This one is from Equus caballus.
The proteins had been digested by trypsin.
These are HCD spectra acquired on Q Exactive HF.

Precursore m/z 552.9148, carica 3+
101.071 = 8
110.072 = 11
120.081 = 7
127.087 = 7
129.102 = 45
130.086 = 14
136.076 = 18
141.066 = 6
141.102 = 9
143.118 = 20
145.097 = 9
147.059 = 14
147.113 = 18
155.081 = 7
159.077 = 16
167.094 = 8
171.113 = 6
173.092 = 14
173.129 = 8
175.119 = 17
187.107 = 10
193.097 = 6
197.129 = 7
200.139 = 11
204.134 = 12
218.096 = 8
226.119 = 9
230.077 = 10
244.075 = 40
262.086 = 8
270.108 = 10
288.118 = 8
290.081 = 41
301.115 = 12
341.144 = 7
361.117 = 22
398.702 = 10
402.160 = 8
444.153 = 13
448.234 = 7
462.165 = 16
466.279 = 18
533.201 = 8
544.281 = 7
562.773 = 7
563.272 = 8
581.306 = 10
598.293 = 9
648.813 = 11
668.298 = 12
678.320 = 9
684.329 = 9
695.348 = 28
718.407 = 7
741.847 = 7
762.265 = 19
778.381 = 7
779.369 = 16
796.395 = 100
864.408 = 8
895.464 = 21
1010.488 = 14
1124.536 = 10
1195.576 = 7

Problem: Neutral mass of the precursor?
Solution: Using (m/z − 1.00728) × 3, the mass is 1655.723 Da.

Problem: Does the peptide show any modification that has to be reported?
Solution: Yes. Modification entry: carbamylation on the N-terminus.

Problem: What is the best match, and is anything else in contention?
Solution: (carb)-MDATANDVTNDRYK
Chance of being right: 90%
Other contenders: -

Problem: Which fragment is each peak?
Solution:
147.113: y1
466.279: y3
581.306: y4
695.348: y5
796.395: y6
398.702: y6²⁺
895.464: y7
448.234: y7²⁺
1010.488: y8
1124.536: y9
562.773: y9²⁺
1195.576: y10
598.293: y10²⁺
648.813: y11²⁺
684.329: y12²⁺
741.847: y13²⁺
290.081: b2
361.117: b3
462.165: b4
533.201: b5
762.265: b7
129.102: y1-H2O
130.086: y1-NH3
678.320: y5-NH3
778.381: y6-H2O
779.369: y6-NH3
444.153: b4-H2O
147.059: a1
262.086: a2
145.097: int. AT-CO
155.081: int. AT-H2O
173.092: int. AT
230.077: int. ND
270.108: int. DAT-H2O
288.118: int. DAT
301.115: int. AND
402.160: int. TAND
136.076: imm. Y
563.272: y9²⁺ isotope

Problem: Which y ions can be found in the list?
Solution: y1, y3, y4, y5, y6, y7, y8, y9, y10, y11, y12 and y13.

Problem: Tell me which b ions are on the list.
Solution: b2, b3, b4, b5 and b7.

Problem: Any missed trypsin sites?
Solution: The missed-cleavage count is 1, with no cut after R12.

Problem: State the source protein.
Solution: Protein disulfide-isomerase (PDIA4, F6WGL8), residues 1186 to 1199.